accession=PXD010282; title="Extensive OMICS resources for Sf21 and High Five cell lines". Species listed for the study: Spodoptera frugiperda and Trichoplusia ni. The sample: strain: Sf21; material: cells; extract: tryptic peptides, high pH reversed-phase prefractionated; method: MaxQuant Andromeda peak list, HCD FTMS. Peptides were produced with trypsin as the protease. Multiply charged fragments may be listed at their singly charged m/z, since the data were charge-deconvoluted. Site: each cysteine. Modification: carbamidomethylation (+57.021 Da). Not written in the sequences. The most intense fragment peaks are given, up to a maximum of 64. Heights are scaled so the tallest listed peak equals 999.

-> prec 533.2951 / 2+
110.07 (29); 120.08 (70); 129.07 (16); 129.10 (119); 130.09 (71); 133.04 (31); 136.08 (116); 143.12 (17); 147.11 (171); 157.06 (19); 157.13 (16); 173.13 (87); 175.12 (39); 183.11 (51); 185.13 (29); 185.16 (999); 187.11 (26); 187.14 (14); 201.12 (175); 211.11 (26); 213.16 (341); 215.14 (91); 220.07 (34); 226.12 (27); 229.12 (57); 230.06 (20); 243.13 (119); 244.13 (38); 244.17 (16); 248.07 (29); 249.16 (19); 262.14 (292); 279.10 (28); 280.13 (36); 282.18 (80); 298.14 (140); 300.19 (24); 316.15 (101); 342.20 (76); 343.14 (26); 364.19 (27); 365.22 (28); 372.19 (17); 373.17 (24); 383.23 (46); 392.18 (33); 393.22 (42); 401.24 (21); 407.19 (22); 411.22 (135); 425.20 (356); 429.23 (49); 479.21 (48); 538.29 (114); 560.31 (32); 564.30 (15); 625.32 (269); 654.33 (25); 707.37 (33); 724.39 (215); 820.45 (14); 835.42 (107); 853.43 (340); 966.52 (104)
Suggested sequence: VLEVSLYDK (almost certain, 99%)
Calculated monoisotopic mass: 1064.5754 Da
Precursor error: +0.3 ppm
Intensity explained: 84%
Bonds covered: 8 of 8
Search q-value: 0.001
Order taken from the database: none
Peak identities:
147.11,y1
262.14,y2
425.20,y3
538.29,y4
625.32,y5
724.39,y6
853.43,y7
966.52,y8
213.16,b2
342.20,b3
129.10,y1-H2O
130.09,y1-NH3
244.13,y2-H2O
407.19,y3-H2O
835.42,y7-H2O
185.16,a2
173.13,int(SL-CO)
183.11,int(SL-H2O)
187.11,int(VS)
201.12,int(SL)
211.11,int(EV-H2O)
215.14,int(LE-CO)
229.12,int(EV)
243.13,int(LE)
279.10,int(YD)
282.18,int(VSL-H2O)
298.14,int(EVS-H2O)
300.19,int(VSL)
316.15,int(EVS)
364.19,int(SLY)
392.18,int(LYD)
429.23,int(LEVS)
479.21,int(SLYD)
136.08,immonium Y